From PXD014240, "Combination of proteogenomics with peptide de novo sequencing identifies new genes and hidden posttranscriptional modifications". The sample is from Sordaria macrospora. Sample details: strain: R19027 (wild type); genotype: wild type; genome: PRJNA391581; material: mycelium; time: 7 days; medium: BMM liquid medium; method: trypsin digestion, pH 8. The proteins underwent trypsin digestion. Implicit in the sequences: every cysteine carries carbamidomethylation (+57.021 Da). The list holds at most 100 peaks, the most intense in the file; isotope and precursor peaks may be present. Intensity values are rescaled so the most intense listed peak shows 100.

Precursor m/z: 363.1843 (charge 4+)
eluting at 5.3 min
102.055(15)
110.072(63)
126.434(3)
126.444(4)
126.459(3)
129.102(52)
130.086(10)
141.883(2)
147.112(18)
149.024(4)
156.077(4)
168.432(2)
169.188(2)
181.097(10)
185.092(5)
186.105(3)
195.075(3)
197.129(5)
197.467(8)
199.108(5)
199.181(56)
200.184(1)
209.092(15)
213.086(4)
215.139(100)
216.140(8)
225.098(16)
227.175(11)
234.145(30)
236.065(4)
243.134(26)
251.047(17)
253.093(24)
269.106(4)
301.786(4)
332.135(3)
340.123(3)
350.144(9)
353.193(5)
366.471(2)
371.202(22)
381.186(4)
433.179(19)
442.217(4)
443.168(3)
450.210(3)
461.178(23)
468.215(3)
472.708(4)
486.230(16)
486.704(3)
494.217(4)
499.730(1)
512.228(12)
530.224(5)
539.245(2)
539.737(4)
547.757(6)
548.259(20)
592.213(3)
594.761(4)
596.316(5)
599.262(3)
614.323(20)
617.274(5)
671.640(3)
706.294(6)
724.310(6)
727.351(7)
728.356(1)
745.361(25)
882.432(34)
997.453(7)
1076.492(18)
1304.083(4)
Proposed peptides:
#1 LLEPDHMKDHSK (prob. 99%)
Modifications: none
Formula: C62H100N18O20S
Calculated mass: 1448.7082 Da
Precursor error: -0.1 ppm
Intensity explained: 75%
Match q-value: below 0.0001
Source protein: Dihydroneopterin aldolase/epimerase domain-containing protein (SMACR_04808, A0A8S8ZRG6)
Observed mass: 1448.708 Da
What each peak is: 102.055 imm(E), 110.072 imm(H), 129.102 y1-H2O, 130.086 y1-NH3, 147.112 y1, 185.092 internal-PD-CO, 186.105 y3²⁺, 199.181 a2, 200.184 a2 M+1, 213.086 internal-PD, 215.139 internal-LE-CO, 216.140 internal-LE-CO M+1, 225.098 internal-HS, 227.175 b2, 234.145 y2, 243.134 internal-LE, 253.093 internal-DH, 269.106 internal-HM, 340.123 internal-DHS, 350.144 internal-PDH, 353.193 y3-H2O, 371.202 y3, 381.186 internal-KDH, 468.215 y4-H2O, 486.230 y4, 512.228 internal-DHMK, 539.245 y9-NH3²⁺, 547.757 y9²⁺, 596.316 y5-H2O, 614.323 y5, 724.310 internal-PDHMKD, 727.351 y6-H2O, 728.356 y6-H2O M+1, 745.361 y6, 882.432 y7, 997.453 y8, 1076.492 y9-H2O